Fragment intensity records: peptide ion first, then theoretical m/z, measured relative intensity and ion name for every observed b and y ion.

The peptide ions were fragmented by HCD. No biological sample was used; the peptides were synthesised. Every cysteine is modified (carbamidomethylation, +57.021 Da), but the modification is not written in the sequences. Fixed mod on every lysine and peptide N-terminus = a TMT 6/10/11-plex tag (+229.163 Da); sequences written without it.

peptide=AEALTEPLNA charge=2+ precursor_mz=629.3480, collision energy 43
- 204.0979   22 "y2"
- 301.2073   17 "b1"
- 414.2347   7 "y4"
- 430.2499   55 "b2"
- 501.2870   100 "b3"
- 614.3711   75 "b4"
- 715.4188   40 "b5"
- 844.4614   49 "b6"
- 941.5141   3 "b7"
- 1054.5981   1 "b8"

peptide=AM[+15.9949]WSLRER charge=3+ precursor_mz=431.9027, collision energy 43
- 175.1190   97 "y1"
- 230.6350   5 "y3(2+)"
- 287.1770   23 "y4(2+)"
- 301.2073   100 "b1"
- 304.1616   35 "y2"
- 330.6930   11 "y5(2+)"
- 423.7327   18 "y6(2+)"
- 448.2427   12 "b2"
- 460.2627   3 "y3"
- 573.3467   3 "y4"
- 660.3787   15 "y5"
- 846.4581   2 "y6"

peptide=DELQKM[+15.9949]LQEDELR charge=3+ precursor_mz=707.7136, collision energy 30
- 175.1190   100 "y1"
- 288.2030   83 "y2"
- 345.1971   50 "b1"
- 417.2456   83 "y3"
- 474.2397   33 "b2"
- 532.2725   17 "y4"
- 536.8238   33 "b5(2+)"
- 610.3415   17 "b6(2+)"
- 852.9476   33 "b10(2+)"
- 917.4689   33 "b11(2+)"

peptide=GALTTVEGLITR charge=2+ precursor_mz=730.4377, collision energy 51
- 175.1190   84 "y1"
- 276.1666   19 "y2"
- 287.1917   75 "b1"
- 358.2288   100 "b2"
- 389.2507   8 "y3"
- 471.3128   65 "b3"
- 502.3347   3 "y4"
- 559.3562   30 "y5"
- 572.3605   59 "b4"
- 673.4082   67 "b5"
- 688.3988   5 "y6"
- 772.4766   18 "b6"
- 787.4672   4 "y7"
- 888.5149   2 "y8"
- 901.5192   14 "b7"
- 958.5406   13 "b8"
- 989.5626   2 "y9"

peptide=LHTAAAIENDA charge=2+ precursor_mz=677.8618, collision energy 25
- 205.0819   7 "y2"
- 319.1248   17 "y3"
- 343.2543   2 "b1"
- 362.2212   22 "b5(2+)"
- 397.7397   100 "b6(2+)"
- 448.1674   14 "y4"
- 454.2818   33 "b7(2+)"
- 480.3132   7 "b2"
- 518.8030   63 "b8(2+)"
- 561.2515   7 "y5"
- 575.8245   23 "b9(2+)"
- 581.3608   5 "b3"
- 632.2886   3 "y6"
- 633.3380   89 "b10(2+)"
- 652.3979   13 "b4"
- 703.3257   1 "y7"
- 723.4351   23 "b5"
- 774.3629   1 "y8"
- 794.4722   45 "b6"
- 907.5563   38 "b7"
- 1036.5989   22 "b8"
- 1150.6418   2 "b9"

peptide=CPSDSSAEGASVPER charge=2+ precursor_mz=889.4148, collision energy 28
- 175.1190   28 "y1"
- 390.2009   100 "b1"
- 401.2143   23 "y3"
- 500.2827   3 "y4"
- 574.2856   3 "b3"
- 587.3148   5 "y5"
- 689.3126   75 "b4"
- 694.8181   7 "y14(2+)"
- 715.3734   26 "y7"
- 776.3446   4 "b5"
- 844.4159   5 "y8"
- 934.4138   4 "b7"
- 1002.4850   4 "y10"
- 1063.4563   13 "b8"
- 1089.5171   50 "y11"
- 1278.5470   4 "b11"
- 1377.6154   8 "b12"
- 1388.6288   31 "y14"

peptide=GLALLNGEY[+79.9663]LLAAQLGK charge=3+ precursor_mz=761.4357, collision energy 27
- 337.7236   5 "y4(2+)"
- 376.2757   21 "y1"
- 433.2972   100 "y2"
- 546.3813   39 "y3"
- 584.3969   7 "b4"
- 674.4398   28 "y4"
- 697.4810   14 "b5"
- 745.4769   30 "y5"
- 811.5239   10 "b6"
- 816.5141   21 "y6"
- 868.5453   3 "b7"
- 929.5981   4 "y7"
- 997.5880   7 "b8"
- 1240.6177   11 "b9"
- 1353.7017   14 "b10"
- 1466.7858   5 "b11"
- 1537.8229   3 "b12"
- 1608.8600   2 "b13"

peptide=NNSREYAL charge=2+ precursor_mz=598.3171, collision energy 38
- 132.1019   43 "y1"
- 203.1390   57 "y2"
- 344.2131   31 "b1"
- 351.1982   95 "b4(2+)"
- 366.2024   5 "y3"
- 415.7195   100 "b5(2+)"
- 458.2561   29 "b2"
- 497.2512   64 "b6(2+)"
- 532.7698   86 "b7(2+)"
- 545.2881   43 "b3"
- 651.3461   10 "y5"
- 738.3781   10 "y6"
- 852.4210   24 "y7"

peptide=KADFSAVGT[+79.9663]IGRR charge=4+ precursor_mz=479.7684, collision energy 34
- 130.0854   2 "y3(3+)"
- 175.1190   24 "y1"
- 194.6244   11 "y3(2+)"
- 251.1664   29 "y4(2+)"
- 294.2177   6 "b1(2+)"
- 329.7362   3 "b2(2+)"
- 387.2497   67 "b3(2+)"
- 388.2415   16 "y3"
- 460.7839   19 "b4(2+)"
- 501.3256   3 "y4"
- 504.2999   39 "b5(2+)"
- 539.8185   100 "b6(2+)"
- 589.3527   22 "b7(2+)"
- 617.8635   16 "b8(2+)"

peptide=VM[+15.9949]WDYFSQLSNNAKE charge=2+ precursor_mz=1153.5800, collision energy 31
- 329.2386   100 "b1"
- 476.2740   38 "b2"
- 505.3183   64 "y2"
- 576.3555   65 "y3"
- 662.3533   25 "b3"
- 690.3984   53 "y4"
- 777.3802   93 "b4"
- 804.4413   35 "y5"
- 891.4733   76 "y6"
- 940.4436   24 "b5"
- 1004.5574   40 "y7"
- 1080.0535   60 "b14(2+)"
- 1087.5120   31 "b6"
- 1132.6160   24 "y8"
- 1219.6479   44 "y9"
- 1302.6027   11 "b8"
- 1366.7164   21 "y10"
- 1415.6866   14 "b9"
- 1529.7798   31 "y11"

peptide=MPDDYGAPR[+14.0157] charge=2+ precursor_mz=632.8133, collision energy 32
- 189.1346   37 "y1"
- 286.1874   13 "y2"
- 357.2245   2 "y3"
- 361.2107   100 "b1"
- 414.2459   4 "y4"
- 452.7116   7 "y8(2+)"
- 573.2904   26 "b3"
- 577.3093   87 "y5"
- 688.3173   65 "b4"
- 692.3362   34 "y6"
- 807.3632   3 "y7"
- 851.3807   3 "b5"
- 904.4159   86 "y8"
- 908.4022   15 "b6"
- 979.4393   37 "b7"

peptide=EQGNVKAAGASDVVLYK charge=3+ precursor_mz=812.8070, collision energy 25
- 539.3391   25 "y2"
- 652.4232   25 "y3"
- 793.9305   100 "b12(2+)"
- 843.4648   50 "b13(2+)"
- 850.5599   25 "y5"
- 892.9990   50 "b14(2+)"
- 949.5410   50 "b15(2+)"

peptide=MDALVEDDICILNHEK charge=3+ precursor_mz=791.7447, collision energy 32
- 321.6923   48 "y3(2+)"
- 361.2107   9 "b1"
- 376.2757   53 "y1"
- 378.7137   32 "y4(2+)"
- 435.2558   28 "y5(2+)"
- 476.2376   30 "b2"
- 491.7978   19 "y6(2+)"
- 505.3183   79 "y2"
- 547.2748   16 "b3"
- 571.8131   28 "y7(2+)"
- 628.3552   30 "y8(2+)"
- 642.3773   71 "y3"
- 660.3588   56 "b4"
- 685.8686   13 "y9(2+)"
- 743.3821   6 "y10(2+)"
- 756.4202   93 "y4"
- 759.4272   78 "b5"
- 807.9034   6 "y11(2+)"
- 857.4376   6 "y12(2+)"
- 869.5042   71 "y5"
- 888.4698   22 "b6"
- 913.9796   4 "y13(2+)"
- 934.9578   12 "b14(2+)"
- 949.4982   10 "y14(2+)"
- 982.5883   20 "y6"
- 999.4791   12 "b15(2+)"
- 1003.4968   22 "b7"
- 1007.0117   4 "y15(2+)"
- 1118.5237   100 "b8"
- 1142.6189   23 "y7"
- 1231.6078   43 "b9"
- 1255.7030   2 "y8"
- 1370.7300   1 "y9"
- 1391.6384   27 "b10"
- 1485.7568   1 "y10"
- 1504.7225   10 "b11"
- 1614.7994   2 "y11"
- 1617.8065   7 "b12"
- 1731.8495   4 "b13"